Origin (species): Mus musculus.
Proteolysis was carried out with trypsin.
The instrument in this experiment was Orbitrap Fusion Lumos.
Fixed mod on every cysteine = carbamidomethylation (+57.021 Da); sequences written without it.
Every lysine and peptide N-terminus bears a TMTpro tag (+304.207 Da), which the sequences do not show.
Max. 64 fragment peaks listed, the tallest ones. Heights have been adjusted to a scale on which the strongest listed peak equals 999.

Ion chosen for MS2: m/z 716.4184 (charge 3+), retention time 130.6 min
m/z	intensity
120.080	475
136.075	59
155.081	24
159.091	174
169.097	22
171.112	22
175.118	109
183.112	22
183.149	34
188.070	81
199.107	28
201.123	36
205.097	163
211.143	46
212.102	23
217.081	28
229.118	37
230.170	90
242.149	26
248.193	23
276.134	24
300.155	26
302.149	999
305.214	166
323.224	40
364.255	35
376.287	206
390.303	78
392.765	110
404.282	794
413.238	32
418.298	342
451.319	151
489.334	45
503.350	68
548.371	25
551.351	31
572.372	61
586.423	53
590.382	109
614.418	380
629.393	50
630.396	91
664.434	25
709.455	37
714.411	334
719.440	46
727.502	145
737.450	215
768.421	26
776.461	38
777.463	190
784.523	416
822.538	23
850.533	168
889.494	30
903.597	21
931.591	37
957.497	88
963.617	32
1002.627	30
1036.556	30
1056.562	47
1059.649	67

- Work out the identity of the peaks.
  175.118 = y1 | 714.411 = y6 | 957.497 = y9 | 1056.562 = y10 | 404.282 = b1 | 503.350 = b2 | 590.382 = b3 | 737.450 = b4 | 850.533 = b5 | 963.617 = b6 | 572.372 = b3-18 | 719.440 = b4-18 | 376.287 = a1 | 709.455 = a4 | 822.538 = a5 | 120.080 = Imm-F | 305.214 = tag ion

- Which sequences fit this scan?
  VVSFLLQVGADPTLLDR - secure, 99%

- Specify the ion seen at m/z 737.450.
  The ion at m/z 737.450 is b4, corresponding to the first 4 residues (VVSF), charge 1+.